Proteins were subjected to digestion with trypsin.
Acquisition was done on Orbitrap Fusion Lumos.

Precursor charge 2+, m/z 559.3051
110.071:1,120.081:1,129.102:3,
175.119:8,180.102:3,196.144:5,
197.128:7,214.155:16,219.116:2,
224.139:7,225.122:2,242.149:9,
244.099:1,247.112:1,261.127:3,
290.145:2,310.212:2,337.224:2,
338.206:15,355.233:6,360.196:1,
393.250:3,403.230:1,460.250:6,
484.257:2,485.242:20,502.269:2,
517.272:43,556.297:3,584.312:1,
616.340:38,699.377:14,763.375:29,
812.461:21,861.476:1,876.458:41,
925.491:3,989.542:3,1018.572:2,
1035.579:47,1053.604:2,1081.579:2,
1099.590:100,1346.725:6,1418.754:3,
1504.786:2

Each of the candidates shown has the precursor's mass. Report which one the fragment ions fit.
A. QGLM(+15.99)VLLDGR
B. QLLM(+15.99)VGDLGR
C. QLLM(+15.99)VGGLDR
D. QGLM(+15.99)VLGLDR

C.

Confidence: 99%
Peak annotations:
  175.119 y1
  214.155 a2
  219.116 M(+15.99)V-28 internal
  224.139 b2-18
  225.122 b2-17
  242.149 b2
  247.112 M(+15.99)V internal
  261.127 LM(+15.99) internal
  290.145 y2
  337.224 b3-18
  338.206 b3-17
  355.233 b3
  360.196 LM(+15.99)V internal
  403.230 y3
  460.250 y4
  484.257 b4-18
  485.242 b4-17
  502.269 b4
  517.272 y5
  584.312 b5-17
  616.340 y6
  699.377 y7-64
  763.375 y7
  812.461 y8-64
  876.458 y8
  989.542 y9